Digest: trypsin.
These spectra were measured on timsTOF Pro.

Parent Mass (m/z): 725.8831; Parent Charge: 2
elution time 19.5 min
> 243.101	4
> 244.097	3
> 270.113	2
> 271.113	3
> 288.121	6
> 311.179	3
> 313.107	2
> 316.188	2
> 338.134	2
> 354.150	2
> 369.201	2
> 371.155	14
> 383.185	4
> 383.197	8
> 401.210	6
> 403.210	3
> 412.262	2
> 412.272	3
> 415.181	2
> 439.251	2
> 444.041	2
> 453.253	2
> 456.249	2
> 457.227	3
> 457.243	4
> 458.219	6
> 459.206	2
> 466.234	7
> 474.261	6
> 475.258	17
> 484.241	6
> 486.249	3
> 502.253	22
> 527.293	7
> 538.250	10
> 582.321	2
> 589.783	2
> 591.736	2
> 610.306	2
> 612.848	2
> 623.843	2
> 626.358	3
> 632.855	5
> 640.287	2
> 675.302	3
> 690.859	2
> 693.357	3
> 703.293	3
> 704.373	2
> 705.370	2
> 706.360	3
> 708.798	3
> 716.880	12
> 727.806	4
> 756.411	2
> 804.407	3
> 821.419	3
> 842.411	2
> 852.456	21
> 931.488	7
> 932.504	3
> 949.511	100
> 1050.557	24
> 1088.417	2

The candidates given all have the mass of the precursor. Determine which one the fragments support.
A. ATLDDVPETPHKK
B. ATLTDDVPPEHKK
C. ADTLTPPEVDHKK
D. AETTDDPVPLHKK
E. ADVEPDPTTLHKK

ADTLTPPEVDHKK (C).

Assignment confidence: very high
Assigned peaks: 270.113 is b3-H2O+; 288.121 is b3+; 316.188 is internal-TLT; 369.201 is y6-H2O++; 383.197 is b4-H2O+; 401.210 is b4+; 412.262 is y3+; 475.258 is y8++; 484.241 is b5-H2O+; 502.253 is b5+; 527.293 is y4+; 538.250 is internal-PPEVD; 582.321 is y10++; 623.843 is y11-H2O++; 626.358 is y5+; 632.855 is y11++; 716.880 is parent-H2O++; 852.456 is y7+; 931.488 is y8-H2O+; 949.511 is y8+; 1050.557 is y9+